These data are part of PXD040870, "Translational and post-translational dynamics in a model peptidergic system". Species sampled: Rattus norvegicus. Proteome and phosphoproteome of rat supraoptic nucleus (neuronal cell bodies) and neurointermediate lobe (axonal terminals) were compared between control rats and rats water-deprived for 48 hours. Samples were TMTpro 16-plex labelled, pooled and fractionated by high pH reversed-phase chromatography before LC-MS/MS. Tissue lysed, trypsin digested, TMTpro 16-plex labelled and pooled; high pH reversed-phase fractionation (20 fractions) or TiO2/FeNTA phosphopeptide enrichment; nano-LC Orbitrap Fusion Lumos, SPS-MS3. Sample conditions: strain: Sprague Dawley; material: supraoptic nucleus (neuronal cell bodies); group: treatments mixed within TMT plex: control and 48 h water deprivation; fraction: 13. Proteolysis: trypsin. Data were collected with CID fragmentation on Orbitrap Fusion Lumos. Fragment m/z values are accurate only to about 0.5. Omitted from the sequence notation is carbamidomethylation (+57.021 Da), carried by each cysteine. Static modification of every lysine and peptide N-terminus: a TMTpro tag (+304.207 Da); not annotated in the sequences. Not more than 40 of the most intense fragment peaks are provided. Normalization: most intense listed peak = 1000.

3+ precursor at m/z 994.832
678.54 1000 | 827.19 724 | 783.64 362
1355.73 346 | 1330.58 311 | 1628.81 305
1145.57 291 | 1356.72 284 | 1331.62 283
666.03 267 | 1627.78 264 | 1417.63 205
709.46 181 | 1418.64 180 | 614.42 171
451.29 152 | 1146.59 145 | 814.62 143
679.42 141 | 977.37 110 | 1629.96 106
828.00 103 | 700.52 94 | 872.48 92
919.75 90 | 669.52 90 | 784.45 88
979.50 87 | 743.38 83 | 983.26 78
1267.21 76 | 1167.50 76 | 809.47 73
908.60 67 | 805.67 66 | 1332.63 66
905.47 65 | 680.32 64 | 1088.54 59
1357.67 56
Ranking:
  DIFEEDNYSPIPIGSEEEYK: 0.99
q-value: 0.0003
Neutral mass: 2981.474 Da
What each peak is: {"y9^2+": 678.54, "y12^2+": 827.19, "y11^2+": 783.64, "y9": 1355.73, "b8": 1330.58, "b11 M+1": 1628.81, "y7": 1145.57, "y9 M+1": 1356.72, "b8 M+1": 1331.62, "b8^2+": 666.03, "b11": 1627.78, "b9": 1417.63, "b9^2+": 709.46, "b9 M+1": 1418.64, "y2": 614.42, "y1": 451.29, "y7 M+1": 1146.59, "b11^2+": 814.62, "y4": 872.48, "b13^2+": 919.75, "y3": 743.38, "b7": 1167.50, "b4": 809.47, "y13^2+": 908.60, "b11-H2O^2+": 805.67, "y6": 1088.54}